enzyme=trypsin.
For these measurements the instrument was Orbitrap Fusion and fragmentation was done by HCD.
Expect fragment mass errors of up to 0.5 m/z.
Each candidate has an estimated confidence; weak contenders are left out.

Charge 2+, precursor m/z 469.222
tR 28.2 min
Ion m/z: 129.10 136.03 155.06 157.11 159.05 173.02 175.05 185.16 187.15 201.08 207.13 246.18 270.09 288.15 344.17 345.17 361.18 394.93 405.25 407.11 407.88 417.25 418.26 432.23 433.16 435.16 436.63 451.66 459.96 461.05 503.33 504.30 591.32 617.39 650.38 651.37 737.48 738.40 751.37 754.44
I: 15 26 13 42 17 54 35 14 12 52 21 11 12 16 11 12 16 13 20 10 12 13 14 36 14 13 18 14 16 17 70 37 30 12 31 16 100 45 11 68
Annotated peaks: 175.05: y1, 361.18: y3, 432.23: y4, 503.33: y5, 650.38: y6, 737.48: y7, 201.08: b2, 288.15: b3, 435.16: b4, 157.11: y1-18, 344.17: y3-17, 270.09: b3-18, 417.25: b4-18, 173.02: a2, 433.16: y4 M+1, 651.37: y6 M+1, 738.40: y7 M+1
Rank 1: AESFAAADR
Conf.: 99%
Alternative assignments: -
Chemical formula: C39H60N12O15
Calculated mass: 936.4301 Da
Bond coverage: 6 of 8
Observed mass: 936.429 Da
Order not shown by the fragments: A1-E2, A7-D8